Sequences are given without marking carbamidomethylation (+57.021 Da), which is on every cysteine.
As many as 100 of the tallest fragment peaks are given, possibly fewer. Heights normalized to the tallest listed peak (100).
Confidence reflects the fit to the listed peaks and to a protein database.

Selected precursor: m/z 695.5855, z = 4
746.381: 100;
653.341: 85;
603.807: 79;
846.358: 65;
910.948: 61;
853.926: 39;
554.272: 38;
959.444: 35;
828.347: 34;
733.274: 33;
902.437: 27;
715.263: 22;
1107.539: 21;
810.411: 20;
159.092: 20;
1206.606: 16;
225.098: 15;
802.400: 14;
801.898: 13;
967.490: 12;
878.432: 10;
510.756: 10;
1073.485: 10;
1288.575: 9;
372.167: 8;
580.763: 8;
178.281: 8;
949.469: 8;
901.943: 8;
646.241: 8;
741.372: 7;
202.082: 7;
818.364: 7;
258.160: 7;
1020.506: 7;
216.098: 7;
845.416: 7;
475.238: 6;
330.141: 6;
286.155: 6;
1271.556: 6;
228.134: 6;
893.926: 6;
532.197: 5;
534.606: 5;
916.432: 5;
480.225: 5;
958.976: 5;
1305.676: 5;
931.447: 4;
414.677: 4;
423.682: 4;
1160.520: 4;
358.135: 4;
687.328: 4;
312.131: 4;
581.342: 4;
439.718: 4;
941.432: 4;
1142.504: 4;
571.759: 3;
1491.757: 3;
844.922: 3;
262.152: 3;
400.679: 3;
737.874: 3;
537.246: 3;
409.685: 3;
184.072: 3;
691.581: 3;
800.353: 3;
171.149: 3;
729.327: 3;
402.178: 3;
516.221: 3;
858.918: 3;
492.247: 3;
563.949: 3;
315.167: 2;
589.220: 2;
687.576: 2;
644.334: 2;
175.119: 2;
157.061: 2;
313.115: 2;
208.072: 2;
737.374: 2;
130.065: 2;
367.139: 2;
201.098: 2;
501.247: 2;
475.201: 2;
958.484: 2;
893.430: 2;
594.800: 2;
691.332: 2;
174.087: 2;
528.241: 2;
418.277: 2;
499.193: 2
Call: M(+15.99)GPAIERMGLSM(+15.99)ERMVPAGMGAGLER [weak] or MGPAIERM(+15.99)GLSM(+15.99)ERMVPAGMGAGLER [very weak] or M(+15.99)GPAIERMGLSMERM(+15.99)VPAGMGAGLER [very weak]
Observed mass: 2778.313 Da
Marked peaks (best match): 175.119 y1+ +R; 958.484 y10+; 594.800 y12++ +MV; 737.374 y14++ +ER; 910.948 y17++ +LSM(+15.99); 902.437 b8+; 959.444 b9+ +G; 480.225 b9++; 286.155 y2-H2O+; 901.943 y17-H2O++; 941.432 b9-H2O+; 1288.575 b12-H2O+; 931.447 a9+; 691.332 prec-NH3++++; 691.581 prec-NH3++++ iso1; 737.874 y14++ iso1

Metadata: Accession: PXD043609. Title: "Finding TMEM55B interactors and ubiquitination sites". organism=Homo sapiens. Protein cleavage by trypsin. Measured on Orbitrap Fusion Lumos (HCD).